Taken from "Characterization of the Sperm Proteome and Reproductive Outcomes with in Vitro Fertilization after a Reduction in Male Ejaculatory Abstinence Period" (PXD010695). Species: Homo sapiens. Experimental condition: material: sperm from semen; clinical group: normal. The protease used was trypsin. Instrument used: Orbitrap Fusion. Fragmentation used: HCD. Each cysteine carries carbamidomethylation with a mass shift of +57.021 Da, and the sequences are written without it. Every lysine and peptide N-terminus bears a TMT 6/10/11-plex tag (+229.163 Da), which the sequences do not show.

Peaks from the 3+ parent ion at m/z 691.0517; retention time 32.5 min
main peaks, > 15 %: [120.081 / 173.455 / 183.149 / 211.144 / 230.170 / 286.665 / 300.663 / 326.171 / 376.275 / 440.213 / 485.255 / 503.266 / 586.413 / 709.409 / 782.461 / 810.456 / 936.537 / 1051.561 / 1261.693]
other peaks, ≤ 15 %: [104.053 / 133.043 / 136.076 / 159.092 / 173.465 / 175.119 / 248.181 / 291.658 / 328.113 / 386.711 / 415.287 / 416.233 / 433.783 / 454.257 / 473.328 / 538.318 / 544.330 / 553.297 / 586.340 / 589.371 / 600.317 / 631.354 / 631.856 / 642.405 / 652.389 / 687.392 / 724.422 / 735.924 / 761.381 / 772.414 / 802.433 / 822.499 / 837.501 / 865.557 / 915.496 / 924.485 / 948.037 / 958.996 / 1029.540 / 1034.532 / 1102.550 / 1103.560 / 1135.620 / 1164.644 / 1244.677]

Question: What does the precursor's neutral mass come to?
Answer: (m/z − 1.00728) × 3 = 2070.133 Da.

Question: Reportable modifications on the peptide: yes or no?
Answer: None to report.

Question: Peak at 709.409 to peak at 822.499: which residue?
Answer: That is a gap of 113.090, so it matches leucine or isoleucine (L/I) (residue mass 113.084).

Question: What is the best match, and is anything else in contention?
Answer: GESPPLPLDNLGKEF
Probability correct: 99%

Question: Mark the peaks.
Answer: y3 652.389, y4 709.409, y5 822.499, y6 936.537, y7 1051.561, y8 1164.644, y9 1261.693, y9++ 631.354, b2 416.233, b3 503.266, b4 600.317, b6 810.456, b9 1135.620, y7-NH3 1034.532, y9-NH3 1244.677, b3-H2O 485.255, a6 782.461, internal PL-CO 183.149, internal PL 211.144, internal PLD 326.171, internal GK 415.287, internal PLDN 440.213, internal GKE 544.330, internal PLDNL 553.297, imm. F 120.081, tag ion 230.170, y9++ iso1 631.856

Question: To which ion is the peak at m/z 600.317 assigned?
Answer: At m/z 600.317 the ion is b4, which denotes the first 4 residues (GESP), charge 1+.

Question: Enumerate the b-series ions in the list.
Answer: b2, b3, b4, b6 and b9.

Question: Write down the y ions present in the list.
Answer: y3, y4, y5, y6, y7, y8 and y9.